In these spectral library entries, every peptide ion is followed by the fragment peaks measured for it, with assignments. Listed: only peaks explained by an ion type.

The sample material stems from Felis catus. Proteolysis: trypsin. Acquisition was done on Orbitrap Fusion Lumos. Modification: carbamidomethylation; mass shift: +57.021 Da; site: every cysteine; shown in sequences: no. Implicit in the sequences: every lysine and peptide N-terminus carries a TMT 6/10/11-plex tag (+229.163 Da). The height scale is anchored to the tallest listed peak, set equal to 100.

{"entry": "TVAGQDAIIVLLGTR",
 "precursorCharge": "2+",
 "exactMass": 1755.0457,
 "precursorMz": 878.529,
 "mz_values": [175.12,230.17,303.22,316.16,331.22,333.19,402.29,430.29,446.27,473.33,501.32,558.34,599.86,658.42,686.40,771.51,801.43,872.47,955.63,956.63,985.55,1070.65,1098.63,1197.70,1198.70,1255.74,1326.77,1425.84],
 "intensity_values": [36,100,28,11,84,13,21,59,11,12,54,13,11,16,11,14,44,47,59,70,29,19,19,13,31,30,26,10],
 "ann": ["y1","cleaved tag","a1","y3-NH3","b1","y3","a2","b2","y4","a3","b3","b4","y11++","y6","b5","y7","b6","b7","y9","y9 isotope","b8","y10","b9","b10","y11","y12","y13","y14"]}
Conf.: 0.99

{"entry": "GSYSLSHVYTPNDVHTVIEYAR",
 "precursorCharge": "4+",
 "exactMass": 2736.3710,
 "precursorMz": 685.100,
 "mz_values": [110.07,112.09,136.08,175.12,212.10,230.17,237.13,327.13,338.18,472.25,481.25,485.76,494.76,530.79,538.26,606.31,624.32,651.34,662.84,698.85,707.36,737.40,750.42,796.44,806.43,824.44,825.90,839.42,851.46,970.51,988.52,1087.60,1413.72],
 "intensity_values": [100,5,16,23,8,25,14,32,8,31,32,12,16,28,15,18,29,16,12,12,37,37,29,14,35,85,22,11,58,14,36,9,14],
 "ann": ["Imm-H","Imm-R-NH3","Imm-Y","y1","PN internal","cleaved tag","HV internal","PND internal","LSH internal","b7-H2O++","b7++","y8-H2O++","y8++","b8++","y4","b4-H2O","b4","y5","b10++","y12-NH3++","y12++","b5","y6","a6","b6-H2O","b6","b13++","y14++","y7","y8-H2O","y8","y9","y12"]}
Conf.: 0.99

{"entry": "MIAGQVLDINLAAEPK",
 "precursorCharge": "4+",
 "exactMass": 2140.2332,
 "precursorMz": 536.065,
 "mz_values": [102.05,230.17,237.17,328.19,343.16,376.28,473.33,474.30,545.33,602.36,673.41,702.42,730.41,744.45,829.48,1057.59],
 "intensity_values": [7,22,19,8,8,55,100,19,24,17,23,9,54,13,18,12],
 "ann": ["Imm-E","cleaved tag","y2++","VLD internal","DIN internal","y1","y2","b2","b3","b4","y4","a5","b5","y5","b6","b8"]}
Conf.: 0.99

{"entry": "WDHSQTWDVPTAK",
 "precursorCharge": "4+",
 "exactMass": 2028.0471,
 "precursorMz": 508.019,
 "mz_values": [110.07,159.09,171.11,199.11,216.10,230.17,260.14,288.13,314.21,317.15,323.21,334.67,369.18,376.28,378.19,403.16,433.21,442.22,447.31,483.73,492.74,530.35,531.28,548.36,627.40,634.29,640.34,643.29,645.41,668.33,737.36,755.37,883.42,984.47],
 "intensity_values": [9,9,6,6,6,21,4,5,4,4,22,23,10,53,20,7,29,30,65,45,33,4,32,54,25,23,6,100,35,26,6,17,12,5],
 "ann": ["Imm-H","Imm-W","PT-CO internal","PT internal","SQ internal","cleaved tag","TW-CO internal","TW internal","y4-H2O++","SQT internal","y4++","b3++","b4-H2O++","y1","b4++","TWD internal","b5-H2O++","b5++","y2","b6-H2O++","b6++","y3-H2O","b2","y3","y4-H2O","b8-H2O++","a3","b8++","y4","b3","b4-H2O","b4","b5","b6"]}
Conf.: 0.95

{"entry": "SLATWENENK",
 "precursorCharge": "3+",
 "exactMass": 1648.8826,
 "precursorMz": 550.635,
 "mz_values": [102.05,159.09,230.17,376.28,430.29,473.29,473.33,490.32,501.32,584.36,602.37,619.36,733.40,760.46,770.43,788.45,845.43,917.49],
 "intensity_values": [6,24,33,100,7,5,6,26,19,11,37,10,12,5,5,15,5,8],
 "ann": ["Imm-E","Imm-W","cleaved tag","y1","b2","y2-NH3","a3","y2","b3","b4-H2O","b4","y3","y4","a5","b5-H2O","b5","y5-NH3","b6"]}
Conf.: 0.99

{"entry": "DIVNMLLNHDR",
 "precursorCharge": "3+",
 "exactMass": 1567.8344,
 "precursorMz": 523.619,
 "mz_values": [104.05,110.07,175.12,214.11,230.17,252.11,253.09,271.13,290.15,319.15,327.67,345.20,384.21,410.18,427.20,430.29,458.28,529.35,541.25,557.35,637.30,643.40,654.33,671.39,750.39,767.41,774.44,802.43,898.46,915.51,995.47,1012.50],
 "intensity_values": [19,6,19,4,11,3,2,3,5,3,5,14,3,3,12,7,40,3,43,32,10,7,79,100,4,31,10,52,11,14,2,7],
 "ann": ["Imm-M","Imm-H","y1","y3++","cleaved tag","NH internal","HD internal","y4++","y2","y5-NH3++","y5++","b1","y6++","y3-NH3","y3","a2","b2","a3","y4","b3","y5-NH3","a4","y5","b4","y6-NH3","y6","a5","b5","y7","b6","y8-NH3","y8"]}
Conf.: 0.99